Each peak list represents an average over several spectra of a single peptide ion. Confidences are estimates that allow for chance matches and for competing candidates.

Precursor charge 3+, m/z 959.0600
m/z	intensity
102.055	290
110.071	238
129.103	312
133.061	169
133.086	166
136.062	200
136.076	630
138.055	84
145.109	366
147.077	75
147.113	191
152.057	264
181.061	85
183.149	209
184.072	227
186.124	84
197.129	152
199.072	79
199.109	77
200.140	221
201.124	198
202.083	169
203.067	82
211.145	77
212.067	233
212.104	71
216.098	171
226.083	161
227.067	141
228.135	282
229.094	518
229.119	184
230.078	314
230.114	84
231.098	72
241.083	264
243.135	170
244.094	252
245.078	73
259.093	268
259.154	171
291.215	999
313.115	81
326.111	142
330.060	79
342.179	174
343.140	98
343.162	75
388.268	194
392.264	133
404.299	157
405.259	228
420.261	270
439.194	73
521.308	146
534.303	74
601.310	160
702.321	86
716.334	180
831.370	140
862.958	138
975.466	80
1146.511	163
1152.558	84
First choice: [iTRAQ4plex]-NQEEGS[Phospho]TNC[Carbamidomethyl]S[Phospho]NVVEEEMTLEK[iTRAQ4plex] (40%); [iTRAQ4plex]-NQEEGS[Phospho]T[Phospho]NC[Carbamidomethyl]SNVVEEEMTLEK[iTRAQ4plex] (35%); [iTRAQ4plex]-NQEEGST[Phospho]NC[Carbamidomethyl]S[Phospho]NVVEEEMTLEK[iTRAQ4plex] (15%)
The doubt is over which residue is modified.
Ion assignments under the best match:
- 291.215: y1
- 420.261: y2
- 1152.558: y8
- 259.154: b1
- 702.321: b5
- 102.055: imm. E
- 145.109: intact tag

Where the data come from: The sample is from Plasmodium falciparum. Fragmentation used: HCD.